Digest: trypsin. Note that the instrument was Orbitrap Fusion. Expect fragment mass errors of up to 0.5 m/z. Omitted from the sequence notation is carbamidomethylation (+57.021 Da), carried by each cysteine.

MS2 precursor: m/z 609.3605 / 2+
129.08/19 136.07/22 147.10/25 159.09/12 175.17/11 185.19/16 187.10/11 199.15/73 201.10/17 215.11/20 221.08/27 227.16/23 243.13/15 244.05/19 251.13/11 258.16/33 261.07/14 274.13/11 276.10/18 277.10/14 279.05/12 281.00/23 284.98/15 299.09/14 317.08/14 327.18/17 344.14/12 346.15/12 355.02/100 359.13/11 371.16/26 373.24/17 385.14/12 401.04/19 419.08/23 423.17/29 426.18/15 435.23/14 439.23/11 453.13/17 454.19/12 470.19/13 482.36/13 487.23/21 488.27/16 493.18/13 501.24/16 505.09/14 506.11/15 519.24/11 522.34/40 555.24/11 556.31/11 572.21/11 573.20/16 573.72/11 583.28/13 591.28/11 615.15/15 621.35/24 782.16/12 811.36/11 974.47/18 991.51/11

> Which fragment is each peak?
129.08	y1-H2O
147.10	y1
199.15	a2
227.16	b2
258.16	y2-H2O
276.10	y2
327.18	a3
355.02	b3
423.17	y3
522.34	y4
621.35	y5
974.47	y8-NH3
991.51	y8

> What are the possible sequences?
1. LIQELVVFEK [firm, 99%]

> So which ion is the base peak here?
The signal at m/z 355.02 is annotated b3: the first 3 residues (LIQ), charge 1+.

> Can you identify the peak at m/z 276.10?
The m/z 276.10 peak is y2, meaning the last 2 residues (EK), charge 1+.

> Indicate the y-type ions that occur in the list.
y1, y2, y3, y4, y5 and y8.